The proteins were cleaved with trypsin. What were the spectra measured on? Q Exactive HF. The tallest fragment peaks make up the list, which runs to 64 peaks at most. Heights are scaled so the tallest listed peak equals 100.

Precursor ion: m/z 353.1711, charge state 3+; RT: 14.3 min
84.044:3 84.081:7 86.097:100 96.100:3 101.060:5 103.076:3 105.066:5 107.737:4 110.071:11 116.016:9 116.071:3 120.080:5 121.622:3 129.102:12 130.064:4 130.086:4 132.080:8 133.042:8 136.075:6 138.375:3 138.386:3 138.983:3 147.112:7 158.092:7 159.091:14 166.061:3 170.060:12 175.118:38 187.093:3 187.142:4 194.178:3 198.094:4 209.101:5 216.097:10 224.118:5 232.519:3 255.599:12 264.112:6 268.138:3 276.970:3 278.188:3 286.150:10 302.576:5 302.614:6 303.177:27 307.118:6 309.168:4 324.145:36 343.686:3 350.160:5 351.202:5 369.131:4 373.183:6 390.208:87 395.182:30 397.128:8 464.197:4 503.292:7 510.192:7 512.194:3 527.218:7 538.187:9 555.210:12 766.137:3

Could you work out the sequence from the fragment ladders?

Charge 3+ and m/z 353.1711 put the neutral mass of the precursor at 1056.491 Da.

y series | from C-terminus | start H2O + H+ (19.018):
y1 175.118: +156.100 = R
y2 303.177: +128.059 = Q
y3 390.208: +87.031 = S
y4 503.292: +113.084 = L/I
Spacing between the final y ion and MH+: 554.21 = residues left unassigned

The b series goes from the N-terminus, and its starting value is a proton (1.007):
b2 324.145: +323.138 = a gap that could be H + W
b3 395.182: +71.037 = A
b4 555.210: +160.028 = C(+57.02)

Sequence with mass gaps: (323.138 Da)AC(+57.02)LSQR. Read L as L or I.

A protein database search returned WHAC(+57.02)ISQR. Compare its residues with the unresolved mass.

WH accounts for the 323.138 gap (calc. 323.138).
The peptide's calculated mass is 1056.492 Da.

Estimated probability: 99%
Annotated peaks:
84.044: immonium Q-NH3
86.097: immonium L/I
110.071: immonium H
133.042: immonium C(cam)
158.092: y1-NH3
159.091: immonium W
175.118: y1
187.093: y3-NH3++
198.094: b3++
209.101: HA internal
216.097: SQ internal
286.150: y2-NH3
303.177: y2
324.145: b2
369.131: HAC(+57.02) internal
373.183: y3-NH3
390.208: y3
395.182: b3
503.292: y4
527.218: a4
555.210: b4